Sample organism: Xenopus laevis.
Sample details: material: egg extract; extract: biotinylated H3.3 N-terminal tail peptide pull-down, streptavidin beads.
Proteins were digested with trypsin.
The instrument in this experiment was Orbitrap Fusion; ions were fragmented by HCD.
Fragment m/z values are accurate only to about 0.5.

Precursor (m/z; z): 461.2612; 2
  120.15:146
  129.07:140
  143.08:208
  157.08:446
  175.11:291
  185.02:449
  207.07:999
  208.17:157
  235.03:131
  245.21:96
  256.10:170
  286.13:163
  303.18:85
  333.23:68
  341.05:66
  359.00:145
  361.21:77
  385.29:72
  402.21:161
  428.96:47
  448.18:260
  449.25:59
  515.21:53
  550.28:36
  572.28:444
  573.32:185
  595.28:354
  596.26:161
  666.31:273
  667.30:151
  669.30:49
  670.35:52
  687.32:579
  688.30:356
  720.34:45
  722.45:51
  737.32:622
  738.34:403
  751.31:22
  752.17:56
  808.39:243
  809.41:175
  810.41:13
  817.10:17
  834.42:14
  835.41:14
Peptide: LAAAFSVSR [firm]
PTMs: none | Formula: C41H68N12O12 | Theoretical neutral mass: 920.5080 Da | Intensity explained: 43% | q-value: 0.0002 | Measured neutral mass: 920.508 Da | Order taken from the database: V7-S8
Peak annotations:
120.15	Imm-F
157.08	a2 or y1-H2O
175.11	y1
185.02	b2
256.10	b3
361.21	y3
448.18	y4
449.25	y4 M+1
595.28	y5
596.26	y5 M+1
666.31	y6
667.30	y6 M+1
720.34	y7-NH3
737.32	y7
808.39	y8